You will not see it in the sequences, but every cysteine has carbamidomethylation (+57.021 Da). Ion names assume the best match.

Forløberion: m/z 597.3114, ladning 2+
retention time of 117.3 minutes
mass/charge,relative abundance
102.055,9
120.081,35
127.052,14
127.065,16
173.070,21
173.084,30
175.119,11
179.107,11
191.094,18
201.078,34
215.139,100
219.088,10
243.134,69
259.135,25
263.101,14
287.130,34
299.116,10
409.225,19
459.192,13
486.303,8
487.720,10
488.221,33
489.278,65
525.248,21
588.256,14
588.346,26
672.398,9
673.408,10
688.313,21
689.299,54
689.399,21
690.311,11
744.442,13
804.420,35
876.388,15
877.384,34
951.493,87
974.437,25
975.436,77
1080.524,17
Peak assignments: 175.119 (y1); 489.278 (y5); 588.346 (y6); 689.399 (y7); 804.420 (y8); 951.493 (y9); 1080.524 (y10); 243.134 (b2); 215.139 (a2); 263.101 (int. FD); 102.055 (E immonium); 120.081 (F immonium)
Ranked matches:
  IEFDTVGAVSR: 99%
Formula: C52H84N14O18
Theoretical neutral mass: 1192.6088 Da
Precursor error: -0.5 ppm
Intensity explained: 45%
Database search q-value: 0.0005
Residues whose order the peaks leave open: G7-S10

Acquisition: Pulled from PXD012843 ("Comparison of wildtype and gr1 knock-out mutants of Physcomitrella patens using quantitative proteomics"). The sample comes from Physcomitrium patens. The sample: material: protonema; treatment: high light; time: 1 h; mixed genotypes: wild type background (plastid roGFP2 sensor line) and gr1 knockout. Digestion of the proteins employed trypsin. The spectra come from Q Exactive, and fragmentation was by HCD.